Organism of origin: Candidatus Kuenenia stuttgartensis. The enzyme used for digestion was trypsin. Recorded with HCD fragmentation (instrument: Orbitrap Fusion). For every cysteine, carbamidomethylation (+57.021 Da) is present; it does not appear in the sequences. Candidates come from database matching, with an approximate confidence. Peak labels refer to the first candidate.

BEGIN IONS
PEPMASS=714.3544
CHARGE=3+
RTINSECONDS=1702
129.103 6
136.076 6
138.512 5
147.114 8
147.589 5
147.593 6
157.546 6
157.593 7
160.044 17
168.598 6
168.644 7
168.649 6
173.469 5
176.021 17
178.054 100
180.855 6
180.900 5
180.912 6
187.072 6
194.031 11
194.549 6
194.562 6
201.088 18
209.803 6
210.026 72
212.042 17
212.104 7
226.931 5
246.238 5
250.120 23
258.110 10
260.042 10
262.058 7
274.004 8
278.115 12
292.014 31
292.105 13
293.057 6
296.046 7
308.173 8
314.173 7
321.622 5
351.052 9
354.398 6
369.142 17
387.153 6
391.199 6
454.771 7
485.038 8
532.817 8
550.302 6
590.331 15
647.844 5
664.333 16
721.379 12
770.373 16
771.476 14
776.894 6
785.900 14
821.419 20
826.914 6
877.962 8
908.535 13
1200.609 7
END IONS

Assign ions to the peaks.
147.114 -> y1; 771.476 -> y7; 908.535 -> y8; 454.771 -> y8(2+); 532.817 -> y10(2+); 590.331 -> y11(2+); 647.844 -> y12(2+); 721.379 -> y13(2+); 785.900 -> y14(2+); 821.419 -> y15(2+); 877.962 -> y16(2+); 187.072 -> b2; 258.110 -> b3; 387.153 -> b4; 129.103 -> y1-H2O; 776.894 -> y14-H2O(2+); 369.142 -> b4-H2O; 308.173 -> int. HGL; 314.173 -> int. AEL

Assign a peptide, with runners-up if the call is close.
EGAELAEFDN(deam)GVHGLNINIK
Estimated confidence: 0.98